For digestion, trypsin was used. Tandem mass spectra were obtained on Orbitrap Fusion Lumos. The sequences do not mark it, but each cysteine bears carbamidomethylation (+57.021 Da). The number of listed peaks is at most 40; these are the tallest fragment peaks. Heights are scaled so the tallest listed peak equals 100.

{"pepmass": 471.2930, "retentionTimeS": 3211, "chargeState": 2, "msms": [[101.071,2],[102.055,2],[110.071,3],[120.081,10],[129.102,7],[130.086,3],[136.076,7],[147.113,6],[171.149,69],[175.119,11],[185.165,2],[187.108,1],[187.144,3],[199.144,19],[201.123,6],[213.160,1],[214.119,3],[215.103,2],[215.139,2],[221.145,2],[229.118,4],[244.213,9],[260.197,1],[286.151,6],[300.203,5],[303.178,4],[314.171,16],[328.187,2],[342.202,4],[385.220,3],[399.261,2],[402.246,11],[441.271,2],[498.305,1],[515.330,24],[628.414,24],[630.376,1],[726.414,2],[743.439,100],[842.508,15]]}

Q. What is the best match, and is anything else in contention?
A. VVDILVQR
Confidence in the match: 0.99

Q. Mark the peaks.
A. 743.44 (y6), 171.15 (a2), 628.41 (y5), 515.33 (y4), 199.14 (b2), 314.17 (b3), 842.51 (y7), 402.25 (y3), 175.12 (y1), 201.12 (int DI-CO), 286.15 (y2-NH3), 342.20 (int DIL), 229.12 (int DI), 303.18 (y2), 385.22 (y3-NH3), 726.41 (y6-NH3), 441.27 (int VDIL), 328.19 (int VDI), 185.17 (int LV-CO), 101.07 (immonium Q), 215.10 (int VD), 187.11 (int VD-CO), 498.31 (y4-NH3), 213.16 (int LV)